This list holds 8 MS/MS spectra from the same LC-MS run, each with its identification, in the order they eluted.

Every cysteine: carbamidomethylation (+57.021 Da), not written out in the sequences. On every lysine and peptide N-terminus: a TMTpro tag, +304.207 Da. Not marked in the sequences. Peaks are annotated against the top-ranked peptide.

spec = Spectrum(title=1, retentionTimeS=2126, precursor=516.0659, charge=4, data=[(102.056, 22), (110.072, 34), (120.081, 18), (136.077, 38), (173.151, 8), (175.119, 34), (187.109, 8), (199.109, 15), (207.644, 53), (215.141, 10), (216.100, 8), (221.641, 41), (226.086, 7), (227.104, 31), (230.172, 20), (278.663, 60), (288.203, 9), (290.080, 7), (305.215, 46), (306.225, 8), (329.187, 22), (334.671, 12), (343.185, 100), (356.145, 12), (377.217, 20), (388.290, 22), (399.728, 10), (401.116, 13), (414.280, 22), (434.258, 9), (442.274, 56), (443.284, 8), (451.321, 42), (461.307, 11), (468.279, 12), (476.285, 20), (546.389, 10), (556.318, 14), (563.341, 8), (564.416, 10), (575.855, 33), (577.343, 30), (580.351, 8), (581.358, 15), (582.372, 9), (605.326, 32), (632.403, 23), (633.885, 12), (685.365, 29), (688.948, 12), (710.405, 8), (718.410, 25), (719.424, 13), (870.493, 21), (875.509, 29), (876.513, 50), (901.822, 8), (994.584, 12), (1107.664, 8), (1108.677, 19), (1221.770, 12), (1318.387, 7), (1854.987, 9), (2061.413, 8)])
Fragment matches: y1 +R 175.119, y2 +I 288.203, y4 +TS 476.285, y5 +E 605.326, y6 +L 718.410, y7(2+) +K 575.855, y8(2+) +I 632.403, y9(2+) +I 688.948, b1 +H 442.274, b1(2+) 221.641, b2 +N 556.318, b2(2+) 278.663, b3 +E 685.365, b3(2+) 343.185, b4(2+) +I 399.728, b3-17(2+) 334.671, a1 414.280, Imm-E 102.056, Imm-H 110.072, cleaved tag 305.215
Top hit: HNEIIKLETSIR, secure

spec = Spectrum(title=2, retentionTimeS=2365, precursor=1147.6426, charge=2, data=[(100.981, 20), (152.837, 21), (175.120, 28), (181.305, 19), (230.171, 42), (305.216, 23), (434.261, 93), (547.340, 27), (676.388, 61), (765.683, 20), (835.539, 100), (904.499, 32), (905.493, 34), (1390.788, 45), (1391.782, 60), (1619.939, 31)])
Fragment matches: y1 +R 175.120, y4 +KVE 835.539, y9 1390.788, b1 +E 434.261, b2 +I 547.340, b3 +E 676.388, b5 +ID 904.499, cleaved tag 305.216, y9 M+1 1391.782
Top hit: EIEIDIEPTDKVER, probable

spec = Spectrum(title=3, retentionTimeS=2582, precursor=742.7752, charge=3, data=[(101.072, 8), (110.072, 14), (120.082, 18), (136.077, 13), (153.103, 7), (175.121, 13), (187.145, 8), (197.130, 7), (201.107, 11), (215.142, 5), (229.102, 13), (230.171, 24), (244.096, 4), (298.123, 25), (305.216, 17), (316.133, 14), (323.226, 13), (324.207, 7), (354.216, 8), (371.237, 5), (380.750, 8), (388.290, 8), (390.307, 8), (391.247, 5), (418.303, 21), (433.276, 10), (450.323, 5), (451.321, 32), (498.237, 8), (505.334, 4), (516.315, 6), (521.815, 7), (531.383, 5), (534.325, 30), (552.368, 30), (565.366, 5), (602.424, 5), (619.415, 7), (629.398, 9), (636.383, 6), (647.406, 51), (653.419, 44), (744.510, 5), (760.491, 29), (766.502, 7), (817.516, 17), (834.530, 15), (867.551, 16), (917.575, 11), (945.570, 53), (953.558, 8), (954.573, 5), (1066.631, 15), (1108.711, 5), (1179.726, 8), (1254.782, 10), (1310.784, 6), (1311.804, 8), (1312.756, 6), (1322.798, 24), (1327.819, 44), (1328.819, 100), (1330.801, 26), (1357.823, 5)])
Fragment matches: y1 +K 451.321, y2 +T 552.368, y3 +T 653.419, y4 +I 766.502, y5 +T 867.551, b1 +Q 433.276, b2 +T 534.325, b3 +I 647.406, b4 +I 760.491, b5 +G 817.516, b6 +Q 945.570, y3-17 636.383, b2-18 516.315, b3-18 629.398, a3 619.415, a6 917.575, internal PMS-18 298.123, internal PMS 316.133, Imm-Q 101.072, cleaved tag 305.216
Top hit: QTIIGQPMSVTITTK, secure

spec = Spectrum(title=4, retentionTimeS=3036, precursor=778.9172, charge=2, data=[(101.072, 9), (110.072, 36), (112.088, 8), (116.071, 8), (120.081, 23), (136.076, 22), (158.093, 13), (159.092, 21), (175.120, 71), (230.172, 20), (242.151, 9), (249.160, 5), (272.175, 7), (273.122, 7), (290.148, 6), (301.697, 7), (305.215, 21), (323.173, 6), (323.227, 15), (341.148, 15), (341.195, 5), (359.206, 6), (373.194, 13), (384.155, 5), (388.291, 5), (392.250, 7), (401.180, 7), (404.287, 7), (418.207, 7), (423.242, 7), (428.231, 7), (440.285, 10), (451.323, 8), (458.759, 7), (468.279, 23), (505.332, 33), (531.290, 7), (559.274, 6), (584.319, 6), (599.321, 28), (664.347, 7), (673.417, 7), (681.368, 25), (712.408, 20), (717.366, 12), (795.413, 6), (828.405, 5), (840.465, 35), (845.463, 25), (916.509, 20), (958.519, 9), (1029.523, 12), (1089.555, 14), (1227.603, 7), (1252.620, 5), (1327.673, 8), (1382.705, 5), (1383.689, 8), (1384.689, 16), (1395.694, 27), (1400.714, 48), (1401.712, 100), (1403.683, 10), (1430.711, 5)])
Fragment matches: y1 +R 175.120, y2 +D 290.148, y3 +Q 418.207, y4 +I 531.290, y5 +W 717.366, y7 +IQ 958.519, y8 +M 1089.555, b1 +Y 468.279, b2 +M 599.321, b3 +I 712.408, b4 +Q 840.465, b8 1382.705, y1-17 158.093, y2-17 273.122, y3-17 401.180, y6-17 828.405, a1 440.285, internal MIQ 373.194, internal IQW 428.231, internal MIQW 559.274, Imm-Q 101.072, Imm-R-17 112.088, Imm-Y 136.076, Imm-W 159.092, cleaved tag 305.215
Top hit: YMIQWIQDR, secure
Likely co-fragmented peptide: SLPAGDALYLSFNPPQPSR/3 at m/z 778.75, with y3 359.206, b2 505.332, y5 584.319, y6 681.368, y7 795.413, b7 916.509

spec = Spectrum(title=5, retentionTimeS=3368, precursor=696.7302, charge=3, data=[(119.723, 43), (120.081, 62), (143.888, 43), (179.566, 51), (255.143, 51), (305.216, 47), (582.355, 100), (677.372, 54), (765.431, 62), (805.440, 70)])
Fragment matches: y2 +MK 582.355, b4 677.372, b5 +Q 805.440, Imm-F 120.081, cleaved tag 305.216
Top hit: DSLGQEVLFNVMK, probable

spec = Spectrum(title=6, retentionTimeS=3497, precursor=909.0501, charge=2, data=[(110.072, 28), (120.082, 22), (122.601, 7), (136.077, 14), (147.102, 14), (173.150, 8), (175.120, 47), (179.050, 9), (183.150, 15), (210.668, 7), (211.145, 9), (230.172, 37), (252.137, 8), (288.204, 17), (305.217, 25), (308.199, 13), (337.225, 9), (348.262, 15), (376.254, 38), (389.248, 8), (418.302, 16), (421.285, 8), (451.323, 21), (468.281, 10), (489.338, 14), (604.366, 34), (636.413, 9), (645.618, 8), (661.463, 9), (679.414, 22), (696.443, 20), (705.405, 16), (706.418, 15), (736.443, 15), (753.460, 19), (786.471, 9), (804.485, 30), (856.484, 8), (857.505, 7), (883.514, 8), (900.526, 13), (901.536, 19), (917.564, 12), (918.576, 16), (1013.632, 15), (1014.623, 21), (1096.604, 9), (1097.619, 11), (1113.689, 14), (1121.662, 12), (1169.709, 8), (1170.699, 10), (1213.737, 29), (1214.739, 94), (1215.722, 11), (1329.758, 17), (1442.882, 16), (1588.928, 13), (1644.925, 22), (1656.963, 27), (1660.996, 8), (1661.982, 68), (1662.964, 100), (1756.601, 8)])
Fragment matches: y1 +R 175.120, y3 +LT 389.248, y6 +PPL 696.443, y7 +G 753.460, y8 +F 900.526, y9 +L 1013.632, y11 +TV 1213.737, b1 +A 376.254, b2 +L 489.338, b3 +D 604.366, b4 +T 705.405, b5 +V 804.485, b6 +L 917.564, b8 +FG 1121.662, y6-17 679.414, y7-17 736.443, y8-17 883.514, b5-18 786.471, a1 348.262, internal GPP 252.137, internal PPL 308.199, internal PPLL 421.285, Imm-F 120.082, cleaved tag 305.217
Top hit: ALDTVLFGPPLLTR, secure

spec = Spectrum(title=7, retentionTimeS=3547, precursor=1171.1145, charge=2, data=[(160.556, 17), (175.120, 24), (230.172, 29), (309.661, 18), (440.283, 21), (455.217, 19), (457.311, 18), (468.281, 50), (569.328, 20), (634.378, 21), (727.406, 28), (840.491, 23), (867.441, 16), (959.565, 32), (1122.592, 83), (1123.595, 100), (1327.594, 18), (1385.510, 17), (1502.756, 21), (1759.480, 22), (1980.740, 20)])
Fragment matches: y1 +R 175.120, y10 1122.592, b1 +Y 468.281, b2 +T 569.328, b4 +SA 727.406, b5 +L 840.491, a1 440.283, y10 M+1 1123.595
Top hit: YTSALTYDGVLVMAETFR, probable

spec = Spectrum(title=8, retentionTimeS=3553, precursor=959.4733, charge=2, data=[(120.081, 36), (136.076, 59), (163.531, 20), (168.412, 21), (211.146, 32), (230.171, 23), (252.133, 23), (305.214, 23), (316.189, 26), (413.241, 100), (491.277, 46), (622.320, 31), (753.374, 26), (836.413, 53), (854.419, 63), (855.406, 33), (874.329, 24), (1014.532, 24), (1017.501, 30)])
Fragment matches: y3 +PLS 316.189, y4 +P 413.241, b2 +GE 491.277, b3 +M 622.320, b4 +M 753.374, b5 +T 854.419, b5-18 836.413, internal PL 211.146, Imm-F 120.081, Imm-Y 136.076, cleaved tag 305.214
Top hit: GEMMTYFLNGGPPLS, probable

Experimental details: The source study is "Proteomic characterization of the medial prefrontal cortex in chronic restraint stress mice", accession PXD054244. Source organism: Mus musculus. Sample details: material: medial prefrontal cortex. Enzyme: trypsin. The instrument was Orbitrap Fusion Lumos.